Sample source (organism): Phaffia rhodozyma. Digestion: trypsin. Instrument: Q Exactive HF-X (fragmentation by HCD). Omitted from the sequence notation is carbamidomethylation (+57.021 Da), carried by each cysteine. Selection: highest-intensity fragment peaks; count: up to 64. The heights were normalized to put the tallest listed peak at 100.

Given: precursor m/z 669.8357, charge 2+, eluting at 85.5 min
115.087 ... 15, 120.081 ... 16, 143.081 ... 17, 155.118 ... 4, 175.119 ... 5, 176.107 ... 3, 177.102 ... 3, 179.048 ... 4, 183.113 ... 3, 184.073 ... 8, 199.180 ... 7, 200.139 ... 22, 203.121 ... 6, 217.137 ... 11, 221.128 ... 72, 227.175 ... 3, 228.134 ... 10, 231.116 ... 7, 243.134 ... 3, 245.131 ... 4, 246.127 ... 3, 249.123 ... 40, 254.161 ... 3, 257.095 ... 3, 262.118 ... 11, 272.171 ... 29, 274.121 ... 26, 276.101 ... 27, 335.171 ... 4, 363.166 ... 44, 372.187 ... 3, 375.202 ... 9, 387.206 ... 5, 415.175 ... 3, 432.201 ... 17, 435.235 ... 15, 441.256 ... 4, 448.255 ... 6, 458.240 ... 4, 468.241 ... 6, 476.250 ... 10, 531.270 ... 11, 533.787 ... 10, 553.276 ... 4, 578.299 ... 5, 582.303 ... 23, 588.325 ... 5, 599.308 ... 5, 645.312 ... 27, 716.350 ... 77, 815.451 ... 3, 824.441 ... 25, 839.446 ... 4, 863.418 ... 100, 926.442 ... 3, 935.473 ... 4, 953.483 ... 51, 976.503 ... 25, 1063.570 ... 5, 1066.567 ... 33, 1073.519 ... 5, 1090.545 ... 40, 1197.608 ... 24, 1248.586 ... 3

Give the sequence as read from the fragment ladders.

With m/z 669.8357 and charge 2+, the precursor has a neutral mass of 1337.657 Da.

In the y series, reading runs from the C-terminus and begins at water plus a proton (19.018):
y1 179.048: +160.030 = C(+57.02)
y2 276.101: +97.053 = P
y3 432.201: +156.100 = R
y4 531.270: +99.069 = V
y5 645.312: +114.042 = N
y6 716.350: +71.038 = A
y7 863.418: +147.068 = F
y8 976.503: +113.085 = L/I
y9 1090.545: +114.042 = N
Step from the last y ion to MH+: 248.12 = maybe F + T; order not shown

Reading the b ions from the N-terminus, with a proton (1.007) as the start:
b2 249.123: +248.116 = maybe F + T; order not shown
b3 363.166: +114.043 = N
b4 476.250: +113.084 = L/I
b? 1063.570: +587.320 = a gap, left open
Last b -> MH+ - H2O (whole peptide): 257.08 = maybe C(+57.02) + P, or E + Q; order not shown

Combined: [248.116 Da]NLFANVRPC. These steps give only the mass of each gap. L = Leu or Ile.

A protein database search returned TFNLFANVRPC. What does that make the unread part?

The gap of 248.116 is TF, calculated 248.116.
The whole peptide comes to 1337.655 Da, against 1337.657 measured.

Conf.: firm, 99%
Ions assigned: [(863.418, "y7+"), (716.350, "y6+"), (221.128, "a2+"), (363.166, "b3+"), (1090.545, "y9+"), (249.123, "b2+"), (276.101, "y2+"), (645.312, "y5+"), (976.503, "y8+"), (200.139, "int. NL-CO"), (432.201, "y3+"), (120.081, "immonium F"), (531.270, "y4+"), (262.118, "int. FN"), (476.250, "b4+"), (228.134, "int. NL"), (375.202, "int. FNL"), (231.116, "b2-H2O+"), (448.255, "a4+"), (1073.519, "y9-NH3+"), (1063.570, "b9+"), (179.048, "y1+"), (441.256, "int. ANVR"), (335.171, "a3+"), (458.240, "b4-H2O+"), (415.175, "y3-NH3+"), (254.161, "int. RP")]